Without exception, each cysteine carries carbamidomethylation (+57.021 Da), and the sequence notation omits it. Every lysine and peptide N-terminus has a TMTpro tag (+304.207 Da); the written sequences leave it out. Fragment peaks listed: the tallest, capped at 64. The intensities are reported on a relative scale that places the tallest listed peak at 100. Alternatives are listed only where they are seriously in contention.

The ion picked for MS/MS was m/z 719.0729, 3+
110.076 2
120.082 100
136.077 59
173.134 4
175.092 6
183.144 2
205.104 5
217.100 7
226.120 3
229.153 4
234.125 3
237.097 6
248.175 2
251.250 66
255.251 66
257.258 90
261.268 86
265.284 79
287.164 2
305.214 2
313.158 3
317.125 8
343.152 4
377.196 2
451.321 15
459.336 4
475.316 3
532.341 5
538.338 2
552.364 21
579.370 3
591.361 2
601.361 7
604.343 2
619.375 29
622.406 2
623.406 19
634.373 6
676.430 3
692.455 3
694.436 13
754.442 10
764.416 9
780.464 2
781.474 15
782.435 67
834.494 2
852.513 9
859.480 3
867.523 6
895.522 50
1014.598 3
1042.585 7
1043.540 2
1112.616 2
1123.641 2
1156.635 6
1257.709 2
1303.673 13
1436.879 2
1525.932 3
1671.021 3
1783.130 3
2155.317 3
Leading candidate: GLGSYLFNFASAATK (almost certain)
PTMs: only the fixed ones | Chemical formula: C88[13C]14H157N19[15N]4O27 | Monoisotopic mass: 2154.1970 Da | Mass error: -0.1 ppm | Matched intensity: 47% | Cleavages seen: 13 of 14 | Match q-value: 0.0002 | Neutral mass: 2154.197 Da | Order taken from the database: G1-L2
Marked peaks: {"Imm-F": 120.082, "Imm-Y": 136.077, "tag ion": 305.214, "y1": 451.321, "b2": 475.316, "b3": 532.341, "y2": 552.364, "b4-H2O": 601.361, "b4": 619.375, "y3": 623.406, "y4-H2O": 676.430, "y4": 694.436, "a5": 754.442, "b5-H2O": 764.416, "y5": 781.474, "b5": 782.435, "y6-H2O": 834.494, "y6": 852.513, "a6": 867.523, "b6": 895.522, "a7": 1014.598, "b7": 1042.585, "b8": 1156.635}

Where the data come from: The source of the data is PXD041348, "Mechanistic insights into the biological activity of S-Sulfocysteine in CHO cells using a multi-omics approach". Taxon: Cricetulus griseus. Sample details: run type: fraction series; strain: CHO-K1 GS; material: cells; extract: tryptic peptides, high pH reversed-phase fraction; fraction: fraction 4. Digestion of the proteins employed trypsin. Which instrument? timsTOF Pro.